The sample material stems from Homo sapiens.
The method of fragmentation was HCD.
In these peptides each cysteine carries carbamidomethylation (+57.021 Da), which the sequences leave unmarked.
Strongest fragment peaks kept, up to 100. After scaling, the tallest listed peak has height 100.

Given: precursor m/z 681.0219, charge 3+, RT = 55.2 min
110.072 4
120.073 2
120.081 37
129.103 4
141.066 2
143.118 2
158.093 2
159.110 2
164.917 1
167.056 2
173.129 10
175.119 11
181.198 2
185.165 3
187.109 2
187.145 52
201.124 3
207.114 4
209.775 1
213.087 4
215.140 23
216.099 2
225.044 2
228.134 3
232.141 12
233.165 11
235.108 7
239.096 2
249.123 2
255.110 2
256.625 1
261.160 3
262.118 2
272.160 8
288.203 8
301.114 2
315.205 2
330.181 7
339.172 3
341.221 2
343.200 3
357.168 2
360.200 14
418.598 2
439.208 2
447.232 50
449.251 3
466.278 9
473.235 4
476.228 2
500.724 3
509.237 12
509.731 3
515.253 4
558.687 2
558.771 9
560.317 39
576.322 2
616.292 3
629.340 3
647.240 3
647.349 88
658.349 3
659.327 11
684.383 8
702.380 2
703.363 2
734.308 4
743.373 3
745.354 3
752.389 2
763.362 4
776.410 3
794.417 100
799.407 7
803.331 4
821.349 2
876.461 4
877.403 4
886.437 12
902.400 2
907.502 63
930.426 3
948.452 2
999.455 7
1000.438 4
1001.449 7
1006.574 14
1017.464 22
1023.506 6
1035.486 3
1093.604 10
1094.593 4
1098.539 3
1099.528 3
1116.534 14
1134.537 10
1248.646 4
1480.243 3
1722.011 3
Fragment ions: y1 175.119, y2 232.141, y3 360.200, y4 447.232, y5 560.317, y6 647.349, y7 794.417, y8 907.502, y9 1006.574, y10 1093.604, b2 215.140, b3 272.160, b4 343.200, b6 515.253, b7 616.292, b8 763.362, b9 877.403, b10 948.452, b11 1035.486, b12 1134.537, y1-NH3 158.093, y6-H2O 629.340, y7-H2O 776.410, b8-H2O 745.354, b10-H2O 930.426, b11-H2O 1017.464, b12-H2O 1116.534, a2 187.145, a4 315.205, internal-SL-CO 173.129, internal-SV 187.109, internal-SL 201.124, internal-FS-CO 207.114, internal-SQ 216.099, internal-IF-CO 233.165, internal-FS 235.108, internal-TF 249.123, internal-IF 261.160, internal-FN 262.118, internal-GAGD 301.114, imm F 120.081
Best candidate: TLGAGDTFNASVIFSLSQGR - 99%
PTMs: none | From protein: Ketohexokinase (KHK, P50053) | Location: 253-272 | Observed mass: 2040.044 Da | Order taken from the database: T1-L2, G5-D6